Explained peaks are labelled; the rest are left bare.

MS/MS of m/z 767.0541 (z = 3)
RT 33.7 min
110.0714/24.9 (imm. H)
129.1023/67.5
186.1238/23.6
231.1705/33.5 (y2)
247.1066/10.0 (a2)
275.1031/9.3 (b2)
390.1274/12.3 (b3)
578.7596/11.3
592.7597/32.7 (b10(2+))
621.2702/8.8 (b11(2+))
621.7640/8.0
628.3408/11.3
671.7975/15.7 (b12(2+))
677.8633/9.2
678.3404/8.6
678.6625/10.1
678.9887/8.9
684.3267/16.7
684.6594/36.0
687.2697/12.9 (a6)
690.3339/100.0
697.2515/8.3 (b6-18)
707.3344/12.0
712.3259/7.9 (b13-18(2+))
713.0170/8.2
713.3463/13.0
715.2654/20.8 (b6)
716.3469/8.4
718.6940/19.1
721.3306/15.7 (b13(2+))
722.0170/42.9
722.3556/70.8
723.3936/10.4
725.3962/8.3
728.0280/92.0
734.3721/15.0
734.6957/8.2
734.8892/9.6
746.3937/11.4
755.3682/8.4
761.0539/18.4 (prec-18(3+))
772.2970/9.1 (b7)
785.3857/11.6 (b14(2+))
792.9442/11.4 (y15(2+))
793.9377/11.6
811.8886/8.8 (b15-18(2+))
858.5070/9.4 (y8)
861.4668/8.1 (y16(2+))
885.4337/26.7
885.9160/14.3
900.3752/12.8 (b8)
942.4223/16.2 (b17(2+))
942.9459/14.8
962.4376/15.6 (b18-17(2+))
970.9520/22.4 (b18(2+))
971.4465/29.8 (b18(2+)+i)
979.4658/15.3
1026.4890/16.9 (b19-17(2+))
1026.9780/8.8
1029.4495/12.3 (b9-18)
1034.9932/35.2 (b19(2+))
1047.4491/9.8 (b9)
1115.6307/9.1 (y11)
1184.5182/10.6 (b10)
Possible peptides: {"(-17.03)-QYDSTHGKFHGTVKAENGKLV": "99%"}
Modified residues: cyclisation to pyroglutamate on the N-terminus | Molecular formula: C102H155N29O32 | Matched intensity: 39% | Observed mass: 2298.140 Da

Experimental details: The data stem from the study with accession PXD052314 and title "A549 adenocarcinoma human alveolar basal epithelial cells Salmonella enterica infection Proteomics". The study covers Escherichia coli and Homo sapiens. Experimental condition: strain: A549; material: cells. No protease was added before measurement. Fragmentation by HCD; spectra measured on Orbitrap Exploris 480.